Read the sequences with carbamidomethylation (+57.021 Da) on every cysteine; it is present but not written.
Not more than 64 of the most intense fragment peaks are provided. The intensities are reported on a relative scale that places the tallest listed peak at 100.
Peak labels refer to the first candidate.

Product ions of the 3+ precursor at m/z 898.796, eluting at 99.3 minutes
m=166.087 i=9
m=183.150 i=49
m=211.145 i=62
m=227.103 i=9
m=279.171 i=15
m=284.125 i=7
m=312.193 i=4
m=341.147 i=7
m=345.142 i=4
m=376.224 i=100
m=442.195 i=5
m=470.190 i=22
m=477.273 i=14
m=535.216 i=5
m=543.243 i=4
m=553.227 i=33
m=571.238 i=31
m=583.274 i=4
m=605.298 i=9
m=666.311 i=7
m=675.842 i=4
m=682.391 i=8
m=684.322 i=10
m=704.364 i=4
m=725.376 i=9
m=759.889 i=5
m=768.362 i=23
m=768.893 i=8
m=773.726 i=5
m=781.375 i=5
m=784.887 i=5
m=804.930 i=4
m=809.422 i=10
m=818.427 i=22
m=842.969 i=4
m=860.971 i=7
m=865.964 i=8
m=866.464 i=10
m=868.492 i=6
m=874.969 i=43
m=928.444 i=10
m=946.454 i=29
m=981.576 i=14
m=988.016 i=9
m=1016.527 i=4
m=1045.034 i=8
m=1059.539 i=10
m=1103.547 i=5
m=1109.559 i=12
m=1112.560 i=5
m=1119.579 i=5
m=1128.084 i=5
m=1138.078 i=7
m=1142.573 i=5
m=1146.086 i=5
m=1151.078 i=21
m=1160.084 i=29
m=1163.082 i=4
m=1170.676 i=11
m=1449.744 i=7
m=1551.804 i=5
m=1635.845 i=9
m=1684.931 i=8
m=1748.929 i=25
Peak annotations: y3 (376.224) | int. LP (211.145) | int. LP-CO (183.150) | b15^2 (874.969) | int. PEGGET (571.238) | b21^2 (1160.084) | y9 (946.454) | b15 (1748.929) | b6 (768.362) | int. PEGGE (470.190) | b14^2 (818.427) | b21-H2O^2 (1151.078) | y2 (279.171) | y4 (477.273) | b20^2 (1109.559) | b15-NH3^2 (866.464) | y9-H2O (928.444) | b14-H2O^2 (809.422) | y10 (1059.539) | y1 (166.087) | b5 (605.298) | b12^2 (725.376) | b17^2 (988.016) | b14 (1635.845) | int. PE (227.103) | b19^2 (1045.034) | b13^2 (768.893) | int. PKQTQV (682.391) | b15-CH4SO (1684.931) | b15-H2O^2 (865.964) | b12 (1449.744) | int. PEGG (341.147) | int. PEG (284.125) | b13-H2O^2 (759.889) | b6-CH4SO (704.364) | int. GGET (345.142) | b11^2 (675.842) | int. TPL (312.193) | b18^2 (1016.527)
Proposed peptide: ITKM(+15.99)DYPKQTQVSVLPEGGETPLF (high)
Modified residues: oxidation on M4 | Formula: C121H192N28O39S | Share of listed intensity explained: 79% | Bond coverage: 14 of 23 | Protein match: Gelsolin (GSN, P06396) | Precursor neutral mass: 2693.366 Da

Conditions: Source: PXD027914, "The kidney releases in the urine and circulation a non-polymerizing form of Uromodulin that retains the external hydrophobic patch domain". This sample is of Homo sapiens origin. The sample: method: Orbitrap Fusion Lumos, chymotrypsin digest, EThcD. Protease used: chymotrypsin. Fragmentation mode: HCD.